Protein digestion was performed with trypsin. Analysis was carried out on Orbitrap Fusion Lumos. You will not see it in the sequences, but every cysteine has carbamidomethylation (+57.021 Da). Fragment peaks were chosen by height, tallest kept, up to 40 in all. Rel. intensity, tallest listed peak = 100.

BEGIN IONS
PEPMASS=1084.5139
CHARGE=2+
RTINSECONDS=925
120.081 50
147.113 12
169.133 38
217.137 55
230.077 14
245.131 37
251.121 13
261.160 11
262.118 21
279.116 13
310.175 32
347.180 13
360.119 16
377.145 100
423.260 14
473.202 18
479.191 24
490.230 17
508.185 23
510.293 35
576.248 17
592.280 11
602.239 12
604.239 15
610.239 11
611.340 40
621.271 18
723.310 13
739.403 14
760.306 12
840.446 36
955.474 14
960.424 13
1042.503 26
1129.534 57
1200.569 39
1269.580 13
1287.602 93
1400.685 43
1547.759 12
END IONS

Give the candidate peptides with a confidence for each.
LMFNDFLSASSDTQTSLYK, probability 0.99

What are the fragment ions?
120.081 imm F; 147.113 y1; 217.137 a2; 230.077 int. ND; 245.131 b2; 251.121 int. MF-CO; 261.160 int. FL; 262.118 int. FN; 279.116 int. MF; 310.175 y2; 377.145 int. FND; 423.260 y3; 490.230 int. NDFL; 508.185 int. MFND; 510.293 y4; 592.280 y11-NH3++; 604.239 b5-NH3; 611.340 y5; 621.271 b5; 739.403 y6; 840.446 y7; 955.474 y8; 1042.503 y9; 1129.534 y10; 1200.569 y11; 1287.602 y12; 1400.685 y13; 1547.759 y14

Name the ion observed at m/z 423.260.
m/z 423.260 represents y3, namely the last 3 residues (LYK), charge 1+.

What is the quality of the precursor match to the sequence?
Error -0.5 ppm vs. calculated m/z 1084.5144.

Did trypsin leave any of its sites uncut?
Count: 0.